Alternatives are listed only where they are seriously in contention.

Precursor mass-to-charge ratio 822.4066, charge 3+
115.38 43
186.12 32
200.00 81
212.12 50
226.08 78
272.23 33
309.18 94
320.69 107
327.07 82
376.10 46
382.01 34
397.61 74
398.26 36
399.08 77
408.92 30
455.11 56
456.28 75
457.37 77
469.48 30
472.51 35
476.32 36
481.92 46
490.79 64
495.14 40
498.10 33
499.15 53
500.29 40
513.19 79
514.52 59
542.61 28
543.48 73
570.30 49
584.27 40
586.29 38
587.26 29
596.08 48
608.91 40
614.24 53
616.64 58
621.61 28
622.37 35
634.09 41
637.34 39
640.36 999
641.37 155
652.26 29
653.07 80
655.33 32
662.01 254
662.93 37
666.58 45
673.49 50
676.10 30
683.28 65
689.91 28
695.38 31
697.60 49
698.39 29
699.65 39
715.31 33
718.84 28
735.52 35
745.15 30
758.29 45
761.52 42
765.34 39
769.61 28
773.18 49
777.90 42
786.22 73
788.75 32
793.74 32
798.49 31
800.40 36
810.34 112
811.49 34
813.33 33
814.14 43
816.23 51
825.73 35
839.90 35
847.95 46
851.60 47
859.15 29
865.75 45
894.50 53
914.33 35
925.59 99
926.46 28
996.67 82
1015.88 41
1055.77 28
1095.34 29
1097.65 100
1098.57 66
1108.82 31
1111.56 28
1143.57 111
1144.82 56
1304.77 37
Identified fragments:
456.28 y4
640.36 y6
320.69 y6^2
810.34 y8
925.59 y9
662.01 y13^2
200.00 b2
399.08 b4
614.24 b6
715.31 b7
914.33 b9
1143.57 b12
622.37 y6-18
653.07 y13-18^2
996.67 y10 or b21-18^2
1097.65 y11 or b23^2
641.37 y6 M+1
811.49 y8 M+1
Match: QAAQSQTAQTGAPQTADGIPSPSPR
Assignment confidence: almost certain
Mods: none | Precursor mass error: +1.5 ppm | Matched intensity: 41% | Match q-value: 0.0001 | Species: Methylorubrum extorquens

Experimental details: Organism(s): Methylorubrum extorquens PA1. Conditions of this sample: strain: PA1; material: bacterial cells; setting: in planta (Arabidopsis thaliana phyllosphere). Protein digestion was performed with trypsin. Fragmentation: HCD; instrument: Orbitrap Fusion. Fragments were measured at unit resolution, so match them within 0.5 m/z.